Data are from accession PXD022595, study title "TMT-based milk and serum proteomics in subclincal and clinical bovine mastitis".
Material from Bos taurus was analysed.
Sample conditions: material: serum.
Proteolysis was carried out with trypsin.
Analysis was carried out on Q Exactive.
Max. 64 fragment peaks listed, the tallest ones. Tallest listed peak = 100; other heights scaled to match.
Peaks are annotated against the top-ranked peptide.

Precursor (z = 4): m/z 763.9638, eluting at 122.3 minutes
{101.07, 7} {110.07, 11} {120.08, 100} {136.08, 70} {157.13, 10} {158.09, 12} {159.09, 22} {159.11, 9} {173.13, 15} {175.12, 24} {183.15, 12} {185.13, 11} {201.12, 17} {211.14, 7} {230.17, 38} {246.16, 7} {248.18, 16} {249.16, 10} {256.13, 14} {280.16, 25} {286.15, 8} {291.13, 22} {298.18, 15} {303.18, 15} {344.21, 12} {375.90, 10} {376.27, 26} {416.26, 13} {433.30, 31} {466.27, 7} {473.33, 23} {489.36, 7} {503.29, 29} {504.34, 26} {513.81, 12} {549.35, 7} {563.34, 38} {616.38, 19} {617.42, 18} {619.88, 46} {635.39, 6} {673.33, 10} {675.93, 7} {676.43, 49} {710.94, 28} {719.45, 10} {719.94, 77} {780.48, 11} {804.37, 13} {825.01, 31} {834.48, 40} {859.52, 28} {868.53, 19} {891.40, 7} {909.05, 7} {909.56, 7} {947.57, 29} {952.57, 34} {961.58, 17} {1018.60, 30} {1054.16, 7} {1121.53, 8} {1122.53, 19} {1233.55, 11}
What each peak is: y1 at 175.12 | y2 at 246.16 | y3 at 303.18 | y4 at 416.26 | y5 at 503.29 | y6 at 616.38 | y8 at 834.48 | y9 at 947.57 | y10 at 1018.60 | b1 at 344.21 | b5++ at 513.81 | b6++ at 563.34 | b7++ at 619.88 | b8++ at 676.43 | b9++ at 719.94 | b11++ at 825.01 | b12++ at 868.53 | b14++ at 961.58 | y1-NH3 at 158.09 | y3-NH3 at 286.15 | b9-H2O++ at 710.94 | b12-H2O++ at 859.52 | b13-H2O++ at 909.05 | b14-H2O++ at 952.57 | int IA-CO at 157.13 | int LS-CO at 173.13 | int PL-CO at 183.15 | int IA at 185.13 | int LS at 201.12 | int PL at 211.14 | int LSP-H2O at 280.16 | int LSP at 298.18 | imm(F) at 120.08 | whole tag at 230.17
Best match: [+229.1629]-NPNK[+229.1629]NVILSPLSVSIALAFLSLGAR
ID confidence: very high
Mass error: +1.5 ppm | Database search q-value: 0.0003 | Neutral mass: 3051.826 Da